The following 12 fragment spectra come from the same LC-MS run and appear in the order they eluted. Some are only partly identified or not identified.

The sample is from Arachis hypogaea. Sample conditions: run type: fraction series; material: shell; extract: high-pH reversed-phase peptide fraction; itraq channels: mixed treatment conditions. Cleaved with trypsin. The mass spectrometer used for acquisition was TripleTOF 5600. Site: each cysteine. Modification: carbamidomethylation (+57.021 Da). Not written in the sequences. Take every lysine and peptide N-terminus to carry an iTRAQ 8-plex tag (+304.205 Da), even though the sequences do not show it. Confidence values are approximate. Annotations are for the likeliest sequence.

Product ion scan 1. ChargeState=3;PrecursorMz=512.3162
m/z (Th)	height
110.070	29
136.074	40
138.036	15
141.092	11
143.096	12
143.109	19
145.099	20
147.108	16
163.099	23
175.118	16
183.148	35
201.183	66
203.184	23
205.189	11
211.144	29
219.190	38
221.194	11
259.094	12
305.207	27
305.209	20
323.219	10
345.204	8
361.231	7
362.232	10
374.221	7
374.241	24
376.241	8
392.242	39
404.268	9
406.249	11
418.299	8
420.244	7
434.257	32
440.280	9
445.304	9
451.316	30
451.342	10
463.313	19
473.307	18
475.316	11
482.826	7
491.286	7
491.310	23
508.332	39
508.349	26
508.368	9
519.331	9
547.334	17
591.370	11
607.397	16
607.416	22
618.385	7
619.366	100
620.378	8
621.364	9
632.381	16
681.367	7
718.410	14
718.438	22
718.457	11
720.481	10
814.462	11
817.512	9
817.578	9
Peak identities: 305.209 [intact tag], 392.242 [b(1)], 451.316 [y(1)], 463.313 [a(2)], 473.307 [b(2)-H2O], 491.310 [b(2)], 508.332 [y(2)], 591.370 [a(3)], 607.416 [y(3)], 619.366 [b(3)], 718.438 [b(4)], 720.481 [y(4)]
Rank 1: SVQVPLVGK
Assignment confidence: near certain, 99%
Calculated mass: 1533.9704 Da | Precursor mass error: -28.4 ppm | Cleavages seen: 8 of 8 | Stretches of unproven order: none

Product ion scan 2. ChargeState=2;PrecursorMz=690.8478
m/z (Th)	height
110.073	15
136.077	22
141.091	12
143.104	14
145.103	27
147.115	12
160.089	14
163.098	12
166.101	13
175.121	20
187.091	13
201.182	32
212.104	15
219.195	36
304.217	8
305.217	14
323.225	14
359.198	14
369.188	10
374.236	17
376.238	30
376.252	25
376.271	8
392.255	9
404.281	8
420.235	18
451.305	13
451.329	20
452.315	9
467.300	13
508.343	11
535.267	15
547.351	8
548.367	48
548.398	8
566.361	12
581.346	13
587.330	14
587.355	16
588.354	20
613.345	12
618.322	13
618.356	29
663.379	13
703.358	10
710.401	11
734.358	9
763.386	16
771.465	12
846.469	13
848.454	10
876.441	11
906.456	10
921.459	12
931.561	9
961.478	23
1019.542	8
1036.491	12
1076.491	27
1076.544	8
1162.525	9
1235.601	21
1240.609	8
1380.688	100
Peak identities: 175.121 [y(1)], 420.235 [b(1)], 535.267 [b(2)], 763.386 [b(4)], 961.478 [y(8)]
Rank 1: DDIDSVAWR
Assignment confidence: very likely, 90%
Calculated mass: 1379.6988 Da | Precursor mass error: -12.8 ppm | Cleavages seen: 4 of 8 | Source protein: Dynamin-related protein 1C (Ahy_B03g062456, A0A444ZU90) | Taxon: Arachis hypogaea | Stretches of unproven order: I3-D4, S5-W8

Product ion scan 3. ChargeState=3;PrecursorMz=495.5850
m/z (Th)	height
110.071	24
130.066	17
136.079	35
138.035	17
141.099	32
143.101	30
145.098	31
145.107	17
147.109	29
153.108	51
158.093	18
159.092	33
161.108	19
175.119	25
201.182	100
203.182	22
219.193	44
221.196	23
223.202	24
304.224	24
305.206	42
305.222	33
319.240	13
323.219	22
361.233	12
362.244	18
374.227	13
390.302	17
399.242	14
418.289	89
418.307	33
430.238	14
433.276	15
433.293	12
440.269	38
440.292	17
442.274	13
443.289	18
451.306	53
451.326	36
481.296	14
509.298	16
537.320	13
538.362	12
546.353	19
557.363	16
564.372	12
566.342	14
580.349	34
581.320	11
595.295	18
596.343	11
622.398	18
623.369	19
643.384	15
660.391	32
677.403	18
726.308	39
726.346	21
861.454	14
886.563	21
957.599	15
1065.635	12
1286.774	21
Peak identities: 158.093 [y(1)-NH3], 175.119 [y(1)], 390.302 [a(1)], 418.289 [b(1)], 546.353 [b(2)], 595.295 [y(4)], 643.384 [b(3)-NH3], 660.391 [b(3)]
Rank 1: IQNVMEQYR
Assignment confidence: very likely, 90%
Calculated mass: 1483.7760 Da | Precursor mass error: -28.8 ppm | Cleavages seen: 5 of 8 | Stretches of unproven order: V4-M5, E6-Y8

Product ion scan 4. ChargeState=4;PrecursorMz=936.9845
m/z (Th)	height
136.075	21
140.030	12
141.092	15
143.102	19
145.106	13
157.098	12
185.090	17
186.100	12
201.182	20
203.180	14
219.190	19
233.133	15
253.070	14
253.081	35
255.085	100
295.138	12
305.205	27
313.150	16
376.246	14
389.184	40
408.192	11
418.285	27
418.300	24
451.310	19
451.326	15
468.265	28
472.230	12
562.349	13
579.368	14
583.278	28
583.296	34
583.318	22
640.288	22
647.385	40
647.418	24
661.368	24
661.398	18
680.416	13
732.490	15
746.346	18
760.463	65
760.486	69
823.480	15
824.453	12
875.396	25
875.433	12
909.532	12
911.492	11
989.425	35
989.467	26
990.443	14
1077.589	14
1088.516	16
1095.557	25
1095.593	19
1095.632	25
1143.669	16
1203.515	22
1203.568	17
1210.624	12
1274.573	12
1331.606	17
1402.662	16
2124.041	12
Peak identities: 136.075 [imm Y], 418.300 [b(1)], 451.326 [y(1)], 562.349 [y(2)-NH3], 579.368 [y(2)], 680.416 [y(3)], 732.490 [a(4)], 760.486 [b(4)], 911.492 [y(6)], 1077.589 [y(8)-H2O], 1095.593 [y(8)], 1143.669 [b(8)], 1210.624 [y(9)]
Rank 1: ITQLPSQATGYSAPYQPSGPSVDPSGSSTQK
Assignment confidence: very likely, 90%
Calculated mass: 3743.9104 Da | Precursor mass error: -0.4 ppm | Cleavages seen: 9 of 30 | Stretches of unproven order: T2-L4, P5-A8, T9-V22, P24-S25, G26-S28

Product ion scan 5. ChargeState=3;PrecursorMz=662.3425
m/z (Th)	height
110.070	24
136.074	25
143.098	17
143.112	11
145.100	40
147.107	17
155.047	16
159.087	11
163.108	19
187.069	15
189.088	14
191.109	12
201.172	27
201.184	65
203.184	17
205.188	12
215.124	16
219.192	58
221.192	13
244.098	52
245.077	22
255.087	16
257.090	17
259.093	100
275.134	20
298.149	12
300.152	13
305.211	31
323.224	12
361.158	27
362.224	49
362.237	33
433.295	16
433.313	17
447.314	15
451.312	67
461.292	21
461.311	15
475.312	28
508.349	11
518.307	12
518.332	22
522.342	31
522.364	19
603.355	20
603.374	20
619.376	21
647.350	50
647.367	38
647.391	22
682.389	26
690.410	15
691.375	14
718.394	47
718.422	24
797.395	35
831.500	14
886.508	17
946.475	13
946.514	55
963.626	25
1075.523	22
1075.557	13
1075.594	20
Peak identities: 305.211 [intact tag], 362.237 [b(1)], 433.313 [a(2)], 451.312 [y(1)], 461.311 [b(2)], 518.332 [b(3)], 522.364 [y(2)], 619.376 [a(4)], 647.367 [b(4)], 682.389 [y(3)], 690.410 [a(5)], 718.394 [b(5)], 831.500 [b(6)], 946.514 [b(7)], 1075.557 [b(8)]
Rank 1: GVGEALDEIDCAK
Assignment confidence: near certain, 99%
Calculated mass: 1984.0397 Da | Precursor mass error: -17.1 ppm | Cleavages seen: 11 of 12 | Stretches of unproven order: I9-D10

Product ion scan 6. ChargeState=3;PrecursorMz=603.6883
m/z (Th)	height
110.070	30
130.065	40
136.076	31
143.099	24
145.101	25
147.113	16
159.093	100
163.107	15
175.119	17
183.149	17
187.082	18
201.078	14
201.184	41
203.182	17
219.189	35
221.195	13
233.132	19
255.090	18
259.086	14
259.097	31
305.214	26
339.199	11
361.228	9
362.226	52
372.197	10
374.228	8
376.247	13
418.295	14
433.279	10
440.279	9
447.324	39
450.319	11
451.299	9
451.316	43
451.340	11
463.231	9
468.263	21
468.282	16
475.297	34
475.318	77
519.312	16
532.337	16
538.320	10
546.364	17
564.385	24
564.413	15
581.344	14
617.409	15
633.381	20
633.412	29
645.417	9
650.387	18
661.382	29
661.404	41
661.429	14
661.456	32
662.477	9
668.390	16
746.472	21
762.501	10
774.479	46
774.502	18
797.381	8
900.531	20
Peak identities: 159.093 [imm W], 305.214 [intact tag], 447.324 [a(2)], 451.316 [y(1)], 475.318 [b(2)], 564.413 [y(2)], 633.412 [a(3)], 661.404 [b(3)], 661.456 [y(3)], 762.501 [y(4)], 774.479 [b(4)]
Rank 1: GLWLWSTPLK
Assignment confidence: near certain, 99%
Calculated mass: 1808.0810 Da | Precursor mass error: -20.9 ppm | Cleavages seen: 7 of 9 | Stretches of unproven order: G1-L2, W5-S6

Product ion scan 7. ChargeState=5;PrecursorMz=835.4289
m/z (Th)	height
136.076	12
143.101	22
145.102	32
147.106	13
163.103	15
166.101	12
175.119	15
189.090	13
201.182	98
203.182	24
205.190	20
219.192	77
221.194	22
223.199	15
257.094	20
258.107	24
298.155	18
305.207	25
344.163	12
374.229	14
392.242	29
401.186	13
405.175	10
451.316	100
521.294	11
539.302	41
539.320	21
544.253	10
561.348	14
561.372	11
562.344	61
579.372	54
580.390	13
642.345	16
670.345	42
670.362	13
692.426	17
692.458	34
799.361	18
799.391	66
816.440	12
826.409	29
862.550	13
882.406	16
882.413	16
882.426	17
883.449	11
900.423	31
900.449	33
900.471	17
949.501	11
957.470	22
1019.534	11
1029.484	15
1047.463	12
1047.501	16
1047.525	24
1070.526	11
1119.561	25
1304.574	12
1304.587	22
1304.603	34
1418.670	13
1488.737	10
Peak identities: 392.242 [b(1)], 405.175 [internal FQE], 451.316 [y(1)], 521.294 [b(2)-H2O], 539.320 [b(2)], 562.344 [y(2)-NH3], 579.372 [y(2)], 642.345 [a(3)], 670.345 [b(3)], 692.458 [y(3)], 799.391 [b(4)], 862.550 [y(5)], 882.426 [b(5)-H2O], 900.449 [b(5)], 1029.484 [b(6)-H2O], 1047.501 [b(6)], 1304.603 [b(8)], 1488.737 [b(10)]
Rank 1: SFMETFQEIAESQSKAENAEASDTAGLLQK
Assignment confidence: very likely, 90%
Calculated mass: 4172.1351 Da | Precursor mass error: -6.5 ppm | Cleavages seen: 12 of 29 | Source protein: RanBD1 domain-containing protein (Ahy_B05g073779, A0A444YWY8) | Taxon: Arachis hypogaea | Stretches of unproven order: Q7-E8, I9-A10, E11-A25, G26-L27

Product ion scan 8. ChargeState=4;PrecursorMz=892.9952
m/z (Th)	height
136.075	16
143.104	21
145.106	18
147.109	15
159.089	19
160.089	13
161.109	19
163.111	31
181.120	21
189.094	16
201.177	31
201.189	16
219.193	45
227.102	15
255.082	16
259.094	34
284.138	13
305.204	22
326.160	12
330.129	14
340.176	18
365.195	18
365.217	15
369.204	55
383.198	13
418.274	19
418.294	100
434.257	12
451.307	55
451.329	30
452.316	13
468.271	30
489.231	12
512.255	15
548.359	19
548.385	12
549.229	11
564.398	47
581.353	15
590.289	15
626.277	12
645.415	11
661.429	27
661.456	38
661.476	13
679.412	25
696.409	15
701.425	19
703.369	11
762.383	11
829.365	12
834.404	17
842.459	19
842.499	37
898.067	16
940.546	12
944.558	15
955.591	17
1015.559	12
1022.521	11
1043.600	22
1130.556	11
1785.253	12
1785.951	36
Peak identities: 136.075 [imm Y], 159.089 [imm W], 418.294 [b(1)], 564.398 [y(2)], 661.456 [y(3)], 701.425 [b(3)]
Rank 1: IPWIDNPEFEDDPDLYVLKPIK
Assignment confidence: toss-up, 60%
Could also be: anything else (toss-up, 40%)

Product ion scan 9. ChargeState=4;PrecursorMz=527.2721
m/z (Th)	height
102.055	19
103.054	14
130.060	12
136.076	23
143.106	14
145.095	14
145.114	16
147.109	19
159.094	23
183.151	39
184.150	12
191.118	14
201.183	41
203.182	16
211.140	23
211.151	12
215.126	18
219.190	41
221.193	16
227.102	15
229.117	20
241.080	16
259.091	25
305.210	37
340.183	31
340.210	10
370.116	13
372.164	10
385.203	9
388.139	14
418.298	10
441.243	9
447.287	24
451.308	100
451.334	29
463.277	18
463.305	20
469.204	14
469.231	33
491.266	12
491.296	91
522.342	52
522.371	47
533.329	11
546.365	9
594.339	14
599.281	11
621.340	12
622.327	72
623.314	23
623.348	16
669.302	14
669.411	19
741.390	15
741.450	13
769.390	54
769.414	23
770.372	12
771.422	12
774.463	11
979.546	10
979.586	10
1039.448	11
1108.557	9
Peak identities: 102.055 [imm E], 159.094 [imm W], 305.210 [intact tag], 340.183 [internal PLE], 451.308 [y(1)], 463.305 [a(1)], 491.266 [y(6)-NH3^2], 491.296 [b(1)], 522.342 [y(2)], 594.339 [a(2)], 622.327 [b(2)], 669.302 [internal PLEEEA], 669.411 [y(3)], 741.390 [a(3)], 769.390 [b(3)], 979.546 [b(5)], 1108.557 [b(6)]
Rank 1: WMFPLEEEAFAK
Assignment confidence: very likely, 90%
Calculated mass: 2105.1117 Da | Precursor mass error: -24.9 ppm | Cleavages seen: 8 of 11 | Stretches of unproven order: P4-L5, E7-A9

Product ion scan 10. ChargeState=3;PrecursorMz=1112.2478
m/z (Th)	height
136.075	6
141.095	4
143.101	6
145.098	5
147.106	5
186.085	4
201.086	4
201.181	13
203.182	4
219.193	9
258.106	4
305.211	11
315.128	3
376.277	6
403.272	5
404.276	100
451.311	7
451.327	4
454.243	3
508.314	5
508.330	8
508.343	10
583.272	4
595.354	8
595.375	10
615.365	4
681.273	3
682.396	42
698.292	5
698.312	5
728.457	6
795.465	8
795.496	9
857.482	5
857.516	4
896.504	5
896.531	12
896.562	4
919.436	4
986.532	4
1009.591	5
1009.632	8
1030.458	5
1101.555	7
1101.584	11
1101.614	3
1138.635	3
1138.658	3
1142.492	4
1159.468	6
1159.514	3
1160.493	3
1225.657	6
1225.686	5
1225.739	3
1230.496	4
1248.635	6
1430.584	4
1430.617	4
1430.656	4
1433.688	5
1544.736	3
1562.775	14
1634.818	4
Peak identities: 136.075 [imm Y], 186.085 [internal GQ], 201.086 [internal EA], 258.106 [internal QE], 305.211 [intact tag], 315.128 [internal GQE], 404.276 [b(1)], 451.311 [y(1)], 508.343 [y(2)], 583.272 [internal PNLEE], 595.375 [y(3)], 615.365 [b(3)], 682.396 [y(4)], 698.292 [internal PNLEED], 728.457 [b(4)], 795.496 [y(5)], 857.516 [b(5)], 896.531 [y(6)], 986.532 [b(6)], 1009.632 [y(7)], 1101.584 [b(7)], 1138.658 [y(8)], 1225.686 [y(9)], 1248.635 [b(8)], 1544.736 [b(11)-H2O], 1562.775 [b(11)]
Rank 1: VPNLEEDFGQEAAEYLSELTLSSGK
Assignment confidence: near certain, 99%
Calculated mass: 3333.7078 Da | Precursor mass error: +4.1 ppm | Cleavages seen: 17 of 24 | Stretches of unproven order: P2-N3, G9-E11, A12-L16

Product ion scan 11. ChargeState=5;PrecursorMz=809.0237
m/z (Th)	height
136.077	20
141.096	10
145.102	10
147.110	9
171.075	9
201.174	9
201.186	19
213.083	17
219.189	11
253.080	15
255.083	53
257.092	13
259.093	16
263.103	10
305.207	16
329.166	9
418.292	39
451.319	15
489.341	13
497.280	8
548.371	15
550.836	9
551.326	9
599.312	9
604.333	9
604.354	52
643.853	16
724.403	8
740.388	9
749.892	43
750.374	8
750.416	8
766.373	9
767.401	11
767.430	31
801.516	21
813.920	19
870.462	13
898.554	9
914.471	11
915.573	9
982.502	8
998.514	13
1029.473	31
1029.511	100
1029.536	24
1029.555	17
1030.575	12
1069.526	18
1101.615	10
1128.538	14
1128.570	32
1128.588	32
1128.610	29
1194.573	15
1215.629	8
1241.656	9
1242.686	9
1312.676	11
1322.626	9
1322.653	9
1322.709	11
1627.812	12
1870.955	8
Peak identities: 136.077 [imm Y], 418.292 [b(1)], 451.319 [y(1)], 489.341 [b(2)], 548.371 [y(2)], 550.836 [y(7)^2], 604.354 [b(3)], 740.388 [y(11)-H2O^2], 767.430 [b(4)], 801.516 [y(4)], 898.554 [y(5)-NH3], 915.573 [y(5)], 1029.511 [b(6)], 1128.588 [b(7)], 1241.656 [b(8)]
Rank 1: IADYFDVIAGTSTGGLITAMLGAPDANANNPRPK isolated at M+1
Assignment confidence: likely, 65%
Could also be: IADYFDVIAGTSTGGLIAAMLGAPDDNATNPRPK (long shot, 20%)
Another sequence also explains some of the peaks.

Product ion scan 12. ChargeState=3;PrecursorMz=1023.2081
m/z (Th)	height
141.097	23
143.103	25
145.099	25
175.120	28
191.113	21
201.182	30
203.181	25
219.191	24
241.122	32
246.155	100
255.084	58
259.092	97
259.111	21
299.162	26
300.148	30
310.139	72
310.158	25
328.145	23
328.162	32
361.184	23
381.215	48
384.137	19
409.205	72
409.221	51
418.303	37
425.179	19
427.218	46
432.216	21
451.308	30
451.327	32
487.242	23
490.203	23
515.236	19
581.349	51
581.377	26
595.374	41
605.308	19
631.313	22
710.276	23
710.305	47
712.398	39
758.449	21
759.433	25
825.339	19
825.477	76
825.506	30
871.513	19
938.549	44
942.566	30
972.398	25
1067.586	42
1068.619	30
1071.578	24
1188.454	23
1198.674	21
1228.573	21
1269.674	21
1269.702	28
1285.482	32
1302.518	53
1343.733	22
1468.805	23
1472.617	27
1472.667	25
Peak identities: 246.155 [y(2)-NH3^2], 328.162 [internal AAQG], 418.303 [b(1)], 451.327 [y(1)], 581.349 [b(2)], 595.374 [y(3)], 712.398 [b(3)], 758.449 [y(4)], 825.477 [b(4)], 871.513 [y(5)], 942.566 [y(6)], 1071.578 [y(7)], 1198.674 [b(7)], 1269.674 [y(10)-NH3], 1269.702 [b(8)], 1343.733 [y(11)], 1468.805 [b(10)]
Rank 1: LYMLIEMAAQGAQGGSAEAIYSGK
Assignment confidence: near certain, 99%
Calculated mass: 3066.5980 Da | Precursor mass error: +1.5 ppm | Cleavages seen: 14 of 23 | Stretches of unproven order: I5-M7, A9-Q10, G11-Q13, G14-A17, S22-G23